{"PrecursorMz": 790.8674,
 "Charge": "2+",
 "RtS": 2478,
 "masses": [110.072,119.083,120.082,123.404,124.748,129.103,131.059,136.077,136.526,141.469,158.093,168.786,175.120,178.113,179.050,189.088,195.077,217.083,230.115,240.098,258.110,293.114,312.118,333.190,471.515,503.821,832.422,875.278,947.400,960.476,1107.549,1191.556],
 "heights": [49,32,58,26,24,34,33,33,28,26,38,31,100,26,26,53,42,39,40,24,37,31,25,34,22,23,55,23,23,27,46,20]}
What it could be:
1) SEQEFQEQLESAR 0.90
Modifications: none
Theoretical neutral mass: 1579.7114 Da
Precursor mass error: +5.6 ppm
Bond coverage: 6 of 12
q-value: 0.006
From protein: Methylcrotonoyl-CoA carboxylase subunit alpha, mitochondrial (MCCC1, Q96RQ3)
Location: 220-232
Protein's organism: Homo sapiens
Fragment annotation:
- 175.120: y1
- 333.190: y3
- 832.422: y7
- 960.476: y8
- 1107.549: y9
- 217.083: b2
- 158.093: y1-NH3
- 189.088: a2
- 230.115: int EQ-CO
- 240.098: int EQ-H2O
- 258.110: int EQ
- 120.082: immonium F

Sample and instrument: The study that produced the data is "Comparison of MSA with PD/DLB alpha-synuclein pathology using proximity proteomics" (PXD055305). Sample source (organism): Homo sapiens. Sample conditions: material: post-mortem brain sections (striatum and midbrain, pooled); extract: streptavidin bead capture of BAR-biotinylated proteins. The protease used was trypsin. Note that the data were acquired on Orbitrap Fusion with HCD fragmentation.